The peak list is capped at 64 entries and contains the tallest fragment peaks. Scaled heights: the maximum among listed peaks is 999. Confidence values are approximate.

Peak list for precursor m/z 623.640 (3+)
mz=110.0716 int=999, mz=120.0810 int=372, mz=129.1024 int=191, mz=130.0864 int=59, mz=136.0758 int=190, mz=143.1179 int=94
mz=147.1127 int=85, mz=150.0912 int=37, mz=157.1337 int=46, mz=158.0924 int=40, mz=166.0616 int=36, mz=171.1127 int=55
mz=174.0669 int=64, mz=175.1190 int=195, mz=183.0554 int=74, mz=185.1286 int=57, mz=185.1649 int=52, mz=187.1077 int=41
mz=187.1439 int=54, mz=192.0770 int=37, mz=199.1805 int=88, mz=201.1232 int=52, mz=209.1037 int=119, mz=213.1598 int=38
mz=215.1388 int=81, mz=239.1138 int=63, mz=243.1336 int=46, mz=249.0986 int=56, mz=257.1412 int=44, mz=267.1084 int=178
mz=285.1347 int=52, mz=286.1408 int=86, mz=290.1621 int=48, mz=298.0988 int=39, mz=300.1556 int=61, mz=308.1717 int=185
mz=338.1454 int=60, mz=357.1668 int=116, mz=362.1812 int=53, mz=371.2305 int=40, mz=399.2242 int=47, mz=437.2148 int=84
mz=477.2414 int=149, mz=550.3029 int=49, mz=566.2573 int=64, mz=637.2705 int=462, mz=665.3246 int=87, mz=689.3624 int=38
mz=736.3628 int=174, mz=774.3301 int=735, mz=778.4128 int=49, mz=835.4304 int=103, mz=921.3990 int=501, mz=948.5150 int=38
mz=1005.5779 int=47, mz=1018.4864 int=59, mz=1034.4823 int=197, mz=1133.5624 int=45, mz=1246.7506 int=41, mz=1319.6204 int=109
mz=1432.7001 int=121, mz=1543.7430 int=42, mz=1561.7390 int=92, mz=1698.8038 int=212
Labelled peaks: immonium H 110.0716, y6 774.3301, y7 921.3990, y5 637.2705, immonium F 120.0810, y14 1698.8038, y8 1034.4823, y1 175.1190, b3 308.1717, internal HE 267.1084, b7 736.3628, y4 477.2414, y12 1432.7001, internal AH 209.1037, y11 1319.6204, b8 835.4304, a2 143.1179, y13 1561.7390, internal ADV 286.1408, b4 437.2148, internal EL-CO 215.1388, internal HE-CO 239.1138, internal LAD 300.1556, internal AHE 338.1454, internal LA 185.1286, internal HE-H2O 249.0986, b2 171.1127, internal VL-CO 185.1649, internal FH 285.1347, b5 550.3029, b3-H2O 290.1621, internal LADV 399.2242, internal LA-CO 157.1337, internal EL 243.1336, y9 1133.5624, internal FH-CO 257.1412, y13-H2O 1543.7430, y1-NH3 158.0924, internal HC[Carbamidomethyl] 298.0988, internal VL 213.1598, b9 948.5150
Peptide: VAHELADVLFHC[Carbamidomethyl]SQSR - 99%
Mods: carbamidomethylation on C12
Elemental formula: C80H125N25O25S
Monoisotopic mass: 1867.8999 Da
Backbone bonds with an ion: 11 of 15
Measured neutral mass: 1867.898 Da

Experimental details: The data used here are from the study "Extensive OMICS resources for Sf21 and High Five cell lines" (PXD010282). The study covers Spodoptera frugiperda and Trichoplusia ni. Cleaved with trypsin. Fragment m/z values are singly charged equivalents where a charge could be assigned, and as recorded otherwise.